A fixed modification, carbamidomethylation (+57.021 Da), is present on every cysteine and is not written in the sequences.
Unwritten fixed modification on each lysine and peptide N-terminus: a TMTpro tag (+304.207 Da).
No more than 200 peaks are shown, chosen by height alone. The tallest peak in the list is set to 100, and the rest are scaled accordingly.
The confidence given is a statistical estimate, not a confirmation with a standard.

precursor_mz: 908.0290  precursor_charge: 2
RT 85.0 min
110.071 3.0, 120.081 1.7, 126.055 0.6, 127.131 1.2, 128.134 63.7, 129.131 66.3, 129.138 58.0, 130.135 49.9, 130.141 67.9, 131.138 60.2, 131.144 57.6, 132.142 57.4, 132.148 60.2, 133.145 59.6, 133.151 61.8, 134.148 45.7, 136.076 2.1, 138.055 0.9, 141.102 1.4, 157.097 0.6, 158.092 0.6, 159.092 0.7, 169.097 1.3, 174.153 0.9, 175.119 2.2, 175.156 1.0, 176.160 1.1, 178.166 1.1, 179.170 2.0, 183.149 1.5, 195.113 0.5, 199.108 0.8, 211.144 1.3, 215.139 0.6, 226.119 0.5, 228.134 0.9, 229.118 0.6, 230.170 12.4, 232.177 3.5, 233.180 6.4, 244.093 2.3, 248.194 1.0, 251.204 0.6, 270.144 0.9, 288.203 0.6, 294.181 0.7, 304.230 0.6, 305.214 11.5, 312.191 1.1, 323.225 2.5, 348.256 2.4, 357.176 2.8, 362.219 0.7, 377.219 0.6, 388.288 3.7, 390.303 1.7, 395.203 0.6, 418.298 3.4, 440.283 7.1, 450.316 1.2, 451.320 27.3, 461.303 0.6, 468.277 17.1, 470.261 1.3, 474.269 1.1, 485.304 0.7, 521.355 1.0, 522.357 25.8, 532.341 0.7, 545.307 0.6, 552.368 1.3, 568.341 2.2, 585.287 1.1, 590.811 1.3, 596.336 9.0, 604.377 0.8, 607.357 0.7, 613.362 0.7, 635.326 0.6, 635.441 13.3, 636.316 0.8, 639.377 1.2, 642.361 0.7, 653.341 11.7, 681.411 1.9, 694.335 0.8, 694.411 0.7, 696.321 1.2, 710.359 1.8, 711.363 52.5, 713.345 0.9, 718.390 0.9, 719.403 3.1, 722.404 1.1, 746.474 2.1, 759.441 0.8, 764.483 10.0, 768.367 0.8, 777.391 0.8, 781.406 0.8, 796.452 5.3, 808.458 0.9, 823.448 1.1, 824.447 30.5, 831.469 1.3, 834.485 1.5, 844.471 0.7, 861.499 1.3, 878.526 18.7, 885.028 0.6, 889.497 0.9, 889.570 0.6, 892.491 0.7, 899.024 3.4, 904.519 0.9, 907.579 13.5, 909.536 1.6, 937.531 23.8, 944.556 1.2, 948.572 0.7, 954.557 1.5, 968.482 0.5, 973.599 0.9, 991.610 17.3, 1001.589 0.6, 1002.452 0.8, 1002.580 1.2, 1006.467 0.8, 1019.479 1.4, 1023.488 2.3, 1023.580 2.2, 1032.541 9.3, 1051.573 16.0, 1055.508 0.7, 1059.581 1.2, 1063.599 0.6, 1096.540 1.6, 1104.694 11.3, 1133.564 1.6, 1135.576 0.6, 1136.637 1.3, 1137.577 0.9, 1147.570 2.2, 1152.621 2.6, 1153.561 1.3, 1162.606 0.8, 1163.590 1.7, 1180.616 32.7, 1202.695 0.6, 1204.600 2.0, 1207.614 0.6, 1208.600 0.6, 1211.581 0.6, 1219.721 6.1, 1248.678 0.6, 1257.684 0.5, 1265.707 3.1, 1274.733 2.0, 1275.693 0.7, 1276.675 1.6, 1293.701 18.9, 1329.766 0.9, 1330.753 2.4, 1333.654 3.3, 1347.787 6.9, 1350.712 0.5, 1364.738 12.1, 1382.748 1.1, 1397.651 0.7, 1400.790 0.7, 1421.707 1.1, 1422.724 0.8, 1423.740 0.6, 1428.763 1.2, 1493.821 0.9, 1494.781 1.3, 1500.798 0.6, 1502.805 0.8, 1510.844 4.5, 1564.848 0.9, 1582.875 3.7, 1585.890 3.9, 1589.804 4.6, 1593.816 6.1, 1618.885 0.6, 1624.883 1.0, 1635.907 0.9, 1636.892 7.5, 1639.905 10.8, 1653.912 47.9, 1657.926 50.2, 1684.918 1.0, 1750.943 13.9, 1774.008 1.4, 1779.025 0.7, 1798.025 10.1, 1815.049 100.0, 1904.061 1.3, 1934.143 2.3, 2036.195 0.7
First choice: YQDILNEIAK
How sure: confident
Mods: only the fixed ones; Formula: C70[13C]14H137N15[15N]4O24; Theoretical neutral mass: 1814.0435 Da; Error: -0.0 ppm; Matched intensity: 77%; Bonds covered: 9 of 9; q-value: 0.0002; Precursor neutral mass: 1814.043 Da; Order taken from the database: none
Peak labels: 1815.05 p, 130.14 tag reporter, 129.13 tag reporter, 128.13 tag reporter, 133.15 tag reporter, 131.14 tag reporter, 132.15 tag reporter, 133.15 tag reporter, 129.14 tag reporter, 131.14 tag reporter, 132.14 tag reporter, 711.36 b3, 130.14 tag reporter, 134.15 tag reporter, 1180.62 b7, 824.45 b4, 451.32 y1, 522.36 y2, 937.53 b5, 1293.70 b8, 878.53 y5, 991.61 y6, 468.28 b1, 1051.57 b6, 635.44 y3, 1364.74 b9, 305.21 cleaved tag, 1104.69 y7, 764.48 y4, 596.34 b2, 440.28 a1, 1347.79 y9, 1219.72 y8, 796.45 a4, 899.02 p-H2O^2+, 1265.71 a8, 357.18 int(QDI), 1152.62 a7, 1330.75 y9-NH3, 244.09 int(QD), 568.34 a2, 1023.58 a6, 746.47 y4-H2O, 136.08 imm. Y, 1163.59 b7-NH3, 909.54 a5, 1276.68 b8-NH3, 470.26 int(QDIL), 861.50 y5-NH3, 127.13 tag reporter, 228.13 int(LN), 1329.77 y9-H2O, 973.60 y6-H2O, 1162.61 b7-H2O, 694.34 b3-NH3, 1275.69 b8-H2O, 1202.70 y8-NH3, 229.12 int(DI)

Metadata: Sample organism: Rattus norvegicus. Conditions of this sample: material: hippocampus; time: aged (70 weeks old at start); tmt mix: ethanol gavage and water gavage rats; fraction: 17. The digestion used trypsin. MS used: Q Exactive HF.